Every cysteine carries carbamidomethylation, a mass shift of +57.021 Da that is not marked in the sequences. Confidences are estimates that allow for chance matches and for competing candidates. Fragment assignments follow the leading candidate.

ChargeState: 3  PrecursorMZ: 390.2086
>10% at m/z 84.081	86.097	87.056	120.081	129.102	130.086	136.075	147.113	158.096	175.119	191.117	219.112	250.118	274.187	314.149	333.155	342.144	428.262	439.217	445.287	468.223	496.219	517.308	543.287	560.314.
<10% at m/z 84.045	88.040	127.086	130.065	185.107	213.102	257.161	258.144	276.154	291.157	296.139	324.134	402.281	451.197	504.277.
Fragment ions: y1 +R at 175.119, y2 +V at 274.187, y3 +K[+43.0058] at 445.287, y4 +D at 560.314, b2 +FA at 219.112, b3 +N at 333.155, b4 +Y at 496.219, y2-NH3 at 257.161, y3-NH3 at 428.262, y4-NH3 at 543.287, b7-H2O²⁺ at 439.217, a2 at 191.117, a4 at 468.223, imm. L/I at 86.097, imm. N at 87.056, imm. D at 88.040, imm. F at 120.081, imm. Y at 136.075
Best match: FANYIDK[+43.0058]VR (90%)
Modifications: carbamylation on K7; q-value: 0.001; Measured neutral mass: 1167.604 Da

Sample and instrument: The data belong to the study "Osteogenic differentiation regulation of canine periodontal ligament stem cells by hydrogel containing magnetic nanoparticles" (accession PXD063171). The material is from Canis lupus lupus. Sample conditions: material: periodontal ligament stem cells. Proteins were cut into peptides with trypsin. Recorded on Q Exactive.